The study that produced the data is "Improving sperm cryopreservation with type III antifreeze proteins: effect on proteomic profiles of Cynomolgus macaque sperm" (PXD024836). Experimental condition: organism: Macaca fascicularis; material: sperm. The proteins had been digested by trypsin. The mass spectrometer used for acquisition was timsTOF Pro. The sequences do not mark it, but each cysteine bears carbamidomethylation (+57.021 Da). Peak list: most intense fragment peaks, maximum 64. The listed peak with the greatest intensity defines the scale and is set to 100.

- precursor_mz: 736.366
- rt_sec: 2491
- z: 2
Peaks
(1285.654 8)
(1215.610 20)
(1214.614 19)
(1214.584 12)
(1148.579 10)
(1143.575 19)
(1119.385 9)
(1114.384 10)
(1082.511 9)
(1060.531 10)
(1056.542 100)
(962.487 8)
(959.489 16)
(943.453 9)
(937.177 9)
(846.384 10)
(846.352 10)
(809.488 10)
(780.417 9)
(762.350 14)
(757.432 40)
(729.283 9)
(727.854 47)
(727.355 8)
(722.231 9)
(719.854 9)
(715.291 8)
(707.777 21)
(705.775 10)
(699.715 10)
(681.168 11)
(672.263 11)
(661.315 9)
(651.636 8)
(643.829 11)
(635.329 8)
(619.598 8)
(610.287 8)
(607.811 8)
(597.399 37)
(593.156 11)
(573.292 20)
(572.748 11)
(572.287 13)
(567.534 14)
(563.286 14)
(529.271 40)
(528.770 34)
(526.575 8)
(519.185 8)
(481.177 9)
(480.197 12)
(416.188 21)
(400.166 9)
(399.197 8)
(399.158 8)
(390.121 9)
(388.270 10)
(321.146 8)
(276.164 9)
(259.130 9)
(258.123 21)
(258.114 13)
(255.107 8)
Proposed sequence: WAASPSDCPLVLR (confident, 99%)
Modifications: only the fixed ones | Intensity explained: 50% | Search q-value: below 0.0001 | Neutral mass: 1470.717 Da | Residues whose order the peaks leave open: S6-D7, P9-R13
Fragment ions:
y5: 597.399
y6: 757.432
y8: 959.489
y9: 1056.542
y9²⁺: 528.770
y10: 1143.575
y10²⁺: 572.287
y11: 1214.614
y11²⁺: 607.811
y12: 1285.654
b2: 258.123
b4: 416.188
b7: 715.291
y10-H2O²⁺: 563.286
p-H2O²⁺: 727.355
p-NH3²⁺: 727.854
y9²⁺ iso1: 529.271
y11 iso1: 1215.610